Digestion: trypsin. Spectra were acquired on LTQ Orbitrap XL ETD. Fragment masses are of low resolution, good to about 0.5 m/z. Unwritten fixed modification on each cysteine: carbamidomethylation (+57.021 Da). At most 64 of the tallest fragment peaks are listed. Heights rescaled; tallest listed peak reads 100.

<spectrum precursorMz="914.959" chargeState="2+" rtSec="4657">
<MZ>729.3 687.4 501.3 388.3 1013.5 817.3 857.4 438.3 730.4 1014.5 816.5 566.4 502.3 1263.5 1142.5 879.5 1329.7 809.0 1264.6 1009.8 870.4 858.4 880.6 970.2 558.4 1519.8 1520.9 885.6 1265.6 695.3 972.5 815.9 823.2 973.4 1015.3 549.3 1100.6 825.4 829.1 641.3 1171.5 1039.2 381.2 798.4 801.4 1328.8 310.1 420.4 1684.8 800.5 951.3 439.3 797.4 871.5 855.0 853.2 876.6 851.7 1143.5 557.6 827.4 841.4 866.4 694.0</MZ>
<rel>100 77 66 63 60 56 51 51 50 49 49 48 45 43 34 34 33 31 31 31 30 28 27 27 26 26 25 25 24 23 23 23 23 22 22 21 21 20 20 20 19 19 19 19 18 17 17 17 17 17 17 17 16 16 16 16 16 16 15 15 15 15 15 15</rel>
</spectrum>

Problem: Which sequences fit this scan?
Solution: {"(fo)-VFILGEEVGQYQGAYK": "probable"}

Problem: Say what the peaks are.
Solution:
y2: 310.1
y3: 381.2
b3: 388.3
y4: 438.3
y4 13C: 439.3
b4: 501.3
y5-NH3: 549.3
b5: 558.4
y5: 566.4
b6: 687.4
y6: 729.3
y6 13C: 730.4
b7-H2O: 798.4
b7: 816.5
y15++: 851.7
y7: 857.4
y7 13C: 858.4
b9: 972.5
y9: 1013.5
b10: 1100.6
y10: 1142.5
y10 13C: 1143.5
b11: 1263.5
b11 13C: 1264.6
y12: 1328.8
b14: 1519.8
b14 13C: 1520.9
y15-NH3: 1684.8

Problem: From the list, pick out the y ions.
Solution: y2, y3, y4, y5, y6, y7, y9, y10, y12 and y15.

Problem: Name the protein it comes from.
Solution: Pyruvate dehydrogenase E1 component subunit beta (TCDM_03948, V5DIT8), residues 42 to 57.

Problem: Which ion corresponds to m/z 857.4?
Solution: The peak at m/z 857.4 is assigned to y7, which represents the last 7 residues (QYQGAYK), charge 1+.

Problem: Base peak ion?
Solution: The ion y6 gives the peak at m/z 729.3; it corresponds to the last 6 residues (YQGAYK), charge 1+.